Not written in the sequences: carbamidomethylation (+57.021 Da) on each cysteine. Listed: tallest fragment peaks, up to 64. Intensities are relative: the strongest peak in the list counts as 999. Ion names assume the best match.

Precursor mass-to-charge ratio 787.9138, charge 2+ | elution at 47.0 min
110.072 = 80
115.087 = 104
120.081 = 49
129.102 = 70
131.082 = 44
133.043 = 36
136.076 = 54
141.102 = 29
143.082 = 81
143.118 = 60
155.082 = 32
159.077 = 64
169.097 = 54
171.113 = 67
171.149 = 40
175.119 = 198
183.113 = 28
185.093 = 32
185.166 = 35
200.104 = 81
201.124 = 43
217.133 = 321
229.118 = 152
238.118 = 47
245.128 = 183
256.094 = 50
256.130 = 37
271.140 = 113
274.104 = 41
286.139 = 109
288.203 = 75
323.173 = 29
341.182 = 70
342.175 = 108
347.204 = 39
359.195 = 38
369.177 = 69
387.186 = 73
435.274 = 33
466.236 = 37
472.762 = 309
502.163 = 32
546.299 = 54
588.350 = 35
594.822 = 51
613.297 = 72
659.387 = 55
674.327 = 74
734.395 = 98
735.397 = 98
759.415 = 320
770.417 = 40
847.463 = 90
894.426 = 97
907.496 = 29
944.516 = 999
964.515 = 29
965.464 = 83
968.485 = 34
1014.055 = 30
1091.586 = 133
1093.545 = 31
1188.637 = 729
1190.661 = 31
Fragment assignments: y(1) (175.119); y(3) (347.204); y(5) (588.350); y(6) (659.387); y(8) (847.463); y(9) (944.516); y(9)(2+) (472.762); y(10) (1091.586); y(10)(2+) (546.299); y(11) (1188.637); y(11)(2+) (594.822); b(2) (229.118); b(3) (286.139); b(4) (387.186); b(4)-H2O (369.177); b(6)-H2O (613.297); a(2) (201.124); a(4) (359.195); int(GT-CO) (131.082); int(GT) (159.077); int(PS) (185.093); int(AQ) (200.104); int(PF-CO) (217.133); int(GTP-H2O) (238.118); int(PF) (245.128); int(DGT-H2O) (256.094); int(GTP) (256.130); int(DGT) (274.104); immonium F (120.081)
ID: LDGTPFPSTAQLATR
Assignment confidence: 0.99
Modifications: none; Bonds covered: 10 of 14; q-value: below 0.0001; Protein: Guanylate cyclase (FRAAL2306, Q0RND4); Protein positions: 122-136; Protein's organism: Frankia alni; Order taken from the database: L1-D2, S8-T9, Q11-L12, A13-T14

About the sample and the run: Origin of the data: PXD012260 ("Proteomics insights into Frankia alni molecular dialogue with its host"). Species of origin: Frankia alni ACN14a. Recorded for this sample: strain: ACN14a. The protease used was trypsin. The peptides were measured on Q Exactive.